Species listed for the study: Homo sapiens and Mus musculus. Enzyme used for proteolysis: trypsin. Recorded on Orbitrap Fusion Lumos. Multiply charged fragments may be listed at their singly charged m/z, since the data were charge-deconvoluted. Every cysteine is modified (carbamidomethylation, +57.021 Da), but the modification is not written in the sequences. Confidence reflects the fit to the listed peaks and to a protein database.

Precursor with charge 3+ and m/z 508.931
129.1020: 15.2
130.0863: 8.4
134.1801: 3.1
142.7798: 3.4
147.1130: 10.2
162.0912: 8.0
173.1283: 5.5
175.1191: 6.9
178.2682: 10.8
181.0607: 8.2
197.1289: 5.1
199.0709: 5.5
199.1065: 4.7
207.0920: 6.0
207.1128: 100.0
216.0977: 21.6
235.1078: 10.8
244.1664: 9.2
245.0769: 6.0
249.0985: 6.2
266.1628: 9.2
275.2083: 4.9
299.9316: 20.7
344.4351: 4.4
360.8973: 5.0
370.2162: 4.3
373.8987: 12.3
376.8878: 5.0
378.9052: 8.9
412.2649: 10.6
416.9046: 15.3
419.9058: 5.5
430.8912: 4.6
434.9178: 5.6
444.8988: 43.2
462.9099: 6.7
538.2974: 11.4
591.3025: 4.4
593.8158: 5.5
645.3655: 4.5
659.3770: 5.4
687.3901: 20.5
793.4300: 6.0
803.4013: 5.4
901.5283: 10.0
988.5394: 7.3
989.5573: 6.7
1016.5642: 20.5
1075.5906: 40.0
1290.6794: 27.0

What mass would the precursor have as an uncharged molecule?
Multiplying (m/z − 1.00728) by 3 gives a neutral mass of 1523.771 Da.

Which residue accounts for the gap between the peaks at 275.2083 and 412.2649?
Gap 137.0566: histidine (H), residue mass 137.0589.

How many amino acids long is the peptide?
Its length is 13 residues.

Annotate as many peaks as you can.
y1-18 129.1020
y1-17 130.0863
y1 147.1130
a2 207.1128
SQ internal 216.0977
b2 235.1078
HK internal 266.1628
y2 275.2083
y3 412.2649
y9(2+) 538.2974
y10-17(2+) 593.8158
y5 687.3901
y7 901.5283
y9 1075.5906
y11 1290.6794

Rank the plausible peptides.
SFSQSSTLFQHKK
Reliability: 0.99

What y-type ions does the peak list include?
y1, y2, y3, y5, y7, y9 and y11.

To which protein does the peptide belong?
Zinc finger protein 22 (Znf22, Q9ERU3, Mus musculus), residues 63 to 75 (other genes whose proteins hold it: 1).

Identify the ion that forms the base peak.
Identity of m/z 207.1128: a2 - the first 2 residues (SF), charge 1+, minus CO.

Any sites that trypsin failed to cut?
n = 1; after K12.